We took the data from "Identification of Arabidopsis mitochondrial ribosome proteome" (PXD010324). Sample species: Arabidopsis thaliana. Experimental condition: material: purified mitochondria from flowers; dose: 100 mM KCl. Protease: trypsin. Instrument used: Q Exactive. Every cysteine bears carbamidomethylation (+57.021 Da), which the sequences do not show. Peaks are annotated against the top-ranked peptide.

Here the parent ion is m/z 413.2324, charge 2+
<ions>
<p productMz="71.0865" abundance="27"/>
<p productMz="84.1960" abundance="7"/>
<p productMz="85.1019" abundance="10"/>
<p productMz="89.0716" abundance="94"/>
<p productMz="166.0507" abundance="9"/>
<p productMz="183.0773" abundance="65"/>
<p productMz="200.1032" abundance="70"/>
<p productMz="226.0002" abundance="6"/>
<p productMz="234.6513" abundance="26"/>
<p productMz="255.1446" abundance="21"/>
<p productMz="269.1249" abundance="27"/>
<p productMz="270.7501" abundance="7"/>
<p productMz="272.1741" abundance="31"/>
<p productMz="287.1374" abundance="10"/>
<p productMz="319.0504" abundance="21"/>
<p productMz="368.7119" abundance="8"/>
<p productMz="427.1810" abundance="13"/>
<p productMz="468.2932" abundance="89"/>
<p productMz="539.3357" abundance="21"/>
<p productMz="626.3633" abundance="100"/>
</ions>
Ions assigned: 272.1741 (y2), 468.2932 (y4), 234.6513 (y4++), 539.3357 (y5), 626.3633 (y6), 200.1032 (b2), 287.1374 (b3), 255.1446 (y2-NH3), 368.7119 (y7-H2O++), 183.0773 (b2-NH3), 269.1249 (b3-H2O)
Best match: AQSAPVPR (very high)
Theoretical neutral mass: 824.4505 Da
Precursor mass error: -0.2 ppm
Cleavages seen: 4 of 7
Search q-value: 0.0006
Measured neutral mass: 824.450 Da